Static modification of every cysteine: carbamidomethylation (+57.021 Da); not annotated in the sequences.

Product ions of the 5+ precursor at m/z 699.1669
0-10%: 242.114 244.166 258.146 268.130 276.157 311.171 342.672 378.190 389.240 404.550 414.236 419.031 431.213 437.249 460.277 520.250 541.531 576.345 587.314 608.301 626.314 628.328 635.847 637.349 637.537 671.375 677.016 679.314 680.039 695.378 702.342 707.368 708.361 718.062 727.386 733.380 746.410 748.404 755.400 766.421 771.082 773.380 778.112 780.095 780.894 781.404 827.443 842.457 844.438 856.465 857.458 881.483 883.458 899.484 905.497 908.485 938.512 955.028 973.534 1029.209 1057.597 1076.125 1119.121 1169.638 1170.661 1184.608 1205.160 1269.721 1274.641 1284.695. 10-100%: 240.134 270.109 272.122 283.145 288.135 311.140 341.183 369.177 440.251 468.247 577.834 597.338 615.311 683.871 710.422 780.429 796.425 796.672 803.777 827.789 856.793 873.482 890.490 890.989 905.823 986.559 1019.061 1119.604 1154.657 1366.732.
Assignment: YFPGDVVFSAATSLEKPTSKPDPAIYLHALEK
Confidence: 99%
Theoretical neutral mass: 3490.8024 Da
Precursor error: -1.2 ppm
Matched intensity: 62%
From protein: Phosphoglycolate phosphatase (FUG_LOCUS89395, A0A4U9EVJ6)
Position in protein: 140-171
Organism: Gibberella zeae
Observed mass: 3490.798 Da
Order not shown by the fragments: Y1-F2, P3-V6, S13-L14, E15-K16, P17-K20, P21-D22, E31-K32
Assignments: {"y2": 276.16, "y3": 389.24, "y4": 460.28, "y5": 597.34, "y6": 710.42, "y7": 873.48, "y7++": 437.25, "y8": 986.56, "y9": 1057.60, "y10": 1154.66, "y10++": 577.83, "y12": 1366.73, "y12++": 683.87, "y16++": 890.49, "y18++": 1019.06, "y20++": 1119.12, "y20+++": 746.41, "y21++": 1169.64, "y21+++": 780.10, "y22++": 1205.16, "y22+++": 803.78, "y23+++": 827.44, "y24+++": 856.47, "y25+++": 905.50, "y26+++": 938.51, "b2": 311.14, "b6": 679.31, "y2-H2O": 258.15, "y16-H2O++": 881.48, "a2": 283.15, "internal PGD": 270.11, "internal KPD": 341.18, "internal PGDV": 369.18, "internal KPTS": 414.24, "internal TSLE": 431.21, "internal PGDVV": 468.25, "internal PGDVVF": 615.31, "internal PTSKPD": 626.31, "y24+++ isotope": 856.79, "y16++ isotope": 890.99}

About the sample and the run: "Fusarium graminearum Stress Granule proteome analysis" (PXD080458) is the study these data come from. The sample was sourced from Fusarium graminearum. Sample conditions: extract: stress granule-enriched fraction. The protease used was trypsin. What were the spectra measured on? Q Exactive.